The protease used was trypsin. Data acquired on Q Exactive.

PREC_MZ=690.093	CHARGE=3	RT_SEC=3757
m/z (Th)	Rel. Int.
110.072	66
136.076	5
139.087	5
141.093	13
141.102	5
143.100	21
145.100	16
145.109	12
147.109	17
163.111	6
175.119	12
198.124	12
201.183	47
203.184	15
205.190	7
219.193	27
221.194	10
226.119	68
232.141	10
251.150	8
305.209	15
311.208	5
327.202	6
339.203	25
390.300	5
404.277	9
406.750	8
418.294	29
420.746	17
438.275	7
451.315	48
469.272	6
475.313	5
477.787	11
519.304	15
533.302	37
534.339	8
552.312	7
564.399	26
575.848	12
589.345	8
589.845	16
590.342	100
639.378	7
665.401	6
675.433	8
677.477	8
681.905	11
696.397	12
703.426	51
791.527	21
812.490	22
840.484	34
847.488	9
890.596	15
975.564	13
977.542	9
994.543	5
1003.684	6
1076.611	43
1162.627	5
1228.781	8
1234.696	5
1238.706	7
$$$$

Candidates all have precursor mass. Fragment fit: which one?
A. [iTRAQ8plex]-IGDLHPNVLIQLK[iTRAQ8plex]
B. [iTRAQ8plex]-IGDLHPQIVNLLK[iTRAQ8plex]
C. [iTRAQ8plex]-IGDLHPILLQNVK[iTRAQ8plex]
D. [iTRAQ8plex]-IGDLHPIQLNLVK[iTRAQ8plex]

Pick B, [iTRAQ8plex]-IGDLHPQIVNLLK[iTRAQ8plex].

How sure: 99%
Peak identities:
  110.072 imm. H
  198.124 int. PQ-CO
  226.119 int. PQ
  251.150 int. LH
  305.209 whole tag
  327.202 int. IVN
  339.203 int. PQI
  390.300 a1
  418.294 b1
  420.746 b5^2
  451.315 y1
  469.272 b6^2
  475.313 b2
  533.302 b7^2
  552.312 int. PQIVN
  564.399 y2
  589.845 b8^2
  590.342 b3
  639.378 b9^2
  675.433 a4
  677.477 y3
  696.397 b10^2
  703.426 b4
  791.527 y4
  812.490 a5
  840.484 b5
  890.596 y5
  1003.684 y6
  1228.781 y8